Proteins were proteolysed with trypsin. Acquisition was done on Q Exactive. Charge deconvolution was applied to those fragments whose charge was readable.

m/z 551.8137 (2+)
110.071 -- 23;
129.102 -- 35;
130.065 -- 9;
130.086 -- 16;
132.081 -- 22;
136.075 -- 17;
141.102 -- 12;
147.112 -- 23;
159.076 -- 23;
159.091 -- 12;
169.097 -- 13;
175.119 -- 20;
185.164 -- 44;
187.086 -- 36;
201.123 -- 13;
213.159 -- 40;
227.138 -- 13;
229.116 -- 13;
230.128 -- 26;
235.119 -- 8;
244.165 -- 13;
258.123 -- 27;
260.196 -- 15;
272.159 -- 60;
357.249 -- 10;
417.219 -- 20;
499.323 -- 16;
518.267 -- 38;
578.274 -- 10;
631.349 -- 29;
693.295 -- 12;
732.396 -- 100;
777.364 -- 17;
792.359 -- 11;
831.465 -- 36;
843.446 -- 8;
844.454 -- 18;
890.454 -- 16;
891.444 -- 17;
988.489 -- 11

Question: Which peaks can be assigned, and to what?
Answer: 175.119 = y1 +R, 417.219 = y4 +GNA, 518.267 = y5 +T, 631.349 = y6 +L, 732.396 = y7 +T, 831.465 = y8 +V, 159.076 = b2 +TG, 272.159 = b3 +L, 244.165 = a3

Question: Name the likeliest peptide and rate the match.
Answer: TGLVTLTGNAR [very strong, 99%]

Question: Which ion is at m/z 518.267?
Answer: The m/z 518.267 peak is y5, meaning the last 5 residues (TGNAR), charge 1+.